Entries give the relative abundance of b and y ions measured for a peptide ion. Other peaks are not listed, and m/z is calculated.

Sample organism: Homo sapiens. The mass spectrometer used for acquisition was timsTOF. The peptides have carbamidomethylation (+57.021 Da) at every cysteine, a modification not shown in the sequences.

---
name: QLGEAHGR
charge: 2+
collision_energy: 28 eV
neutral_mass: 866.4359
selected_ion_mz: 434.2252
peaks:
- [242.150, 579, "b2"]
- [369.199, 572, "y3"]
- [440.236, 276, "y4"]
- [569.279, 469, "y5"]
- [626.300, 999, "y6"]
- [693.331, 262, "b7"]
- [739.385, 317, "y7"]

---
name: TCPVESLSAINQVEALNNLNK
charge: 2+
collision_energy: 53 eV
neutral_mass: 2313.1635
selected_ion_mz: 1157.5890
peaks:
- [488.283, 691, "y4"]
- [715.410, 542, "y6"]
- [786.447, 703, "y7"]
- [787.365, 999, "b7"]
- [874.398, 506, "b8"]
- [945.435, 801, "b9"]
- [1256.659, 469, "y11"]
- [1300.620, 506, "b12"]

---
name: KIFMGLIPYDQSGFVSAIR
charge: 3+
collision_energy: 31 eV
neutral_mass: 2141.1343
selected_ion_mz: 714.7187
peaks:
- [402.246, 229, "b7++"]
- [540.278, 295, "y10++"]
- [577.317, 177, "b5"]
- [670.336, 288, "y12++"]
- [690.401, 999, "b6"]
- [692.409, 29, "y6"]
- [697.363, 403, "b12++"]
- [726.878, 688, "y13++"]
- [783.420, 275, "y14++"]
- [803.485, 370, "b7"]
- [1079.548, 118, "y10"]
- [1339.664, 174, "y12"]

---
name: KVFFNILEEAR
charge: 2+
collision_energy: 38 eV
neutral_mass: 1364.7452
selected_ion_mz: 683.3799
peaks:
- [246.156, 382, "y2"]
- [375.199, 500, "y3"]
- [375.239, 530, "b3"]
- [504.241, 999, "y4"]
- [617.325, 642, "y5"]
- [636.350, 433, "b5"]
- [730.409, 143, "y6"]
- [749.434, 576, "b6"]
- [844.452, 576, "y7"]
- [991.521, 326, "y8"]
- [991.561, 377, "b8"]
- [1120.604, 122, "b9"]
- [1138.589, 479, "y9"]
- [1237.658, 127, "y10"]